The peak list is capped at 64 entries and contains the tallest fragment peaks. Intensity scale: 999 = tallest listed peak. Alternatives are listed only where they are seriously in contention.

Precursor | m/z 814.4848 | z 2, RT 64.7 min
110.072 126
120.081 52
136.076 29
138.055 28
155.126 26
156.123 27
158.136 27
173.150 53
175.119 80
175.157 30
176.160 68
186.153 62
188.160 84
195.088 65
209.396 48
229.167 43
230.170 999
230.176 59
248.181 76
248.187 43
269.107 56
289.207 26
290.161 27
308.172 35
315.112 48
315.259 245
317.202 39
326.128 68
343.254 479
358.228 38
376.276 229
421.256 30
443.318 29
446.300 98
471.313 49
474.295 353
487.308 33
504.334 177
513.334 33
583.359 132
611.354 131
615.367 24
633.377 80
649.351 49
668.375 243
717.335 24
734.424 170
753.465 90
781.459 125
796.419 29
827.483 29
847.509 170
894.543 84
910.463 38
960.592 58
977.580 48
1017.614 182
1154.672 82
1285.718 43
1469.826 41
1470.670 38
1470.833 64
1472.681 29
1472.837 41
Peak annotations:
* 376.28 = y1+
* 504.33 = y2+
* 633.38 = y3+
* 734.42 = y4+
* 847.51 = y5+
* 960.59 = y6+
* 1017.61 = y7+
* 1154.67 = y8+
* 1285.72 = y9+
* 343.25 = b1+
* 474.30 = b2+
* 611.35 = b3+
* 668.38 = b4+
* 781.46 = b5+
* 894.54 = b6+
* 487.31 = y2-NH3+
* 615.37 = y3-H2O+
* 977.58 = b7-H2O+
* 315.26 = a1+
* 446.30 = a2+
* 583.36 = a3+
* 753.47 = a5+
* 195.09 = internal-HG
* 269.11 = internal-MH
* 308.17 = internal-HGI
* 326.13 = internal-MHG
* 421.26 = internal-HGIL
* 110.07 = imm(H)
* 230.17 = intact tag
Potential peptides:
* [TMT6plex]-LMHGILTEQK[TMT6plex] (0.99)
Share of listed intensity explained: 76%
Protein's organism: Homo sapiens
Residues whose order the peaks leave open: none

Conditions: The analysed material came from Homo sapiens. Sample details: run type: fraction series; material: cells; fraction: 6. The digestion used trypsin. Precursors were fragmented using HCD; instrument: Q Exactive HF.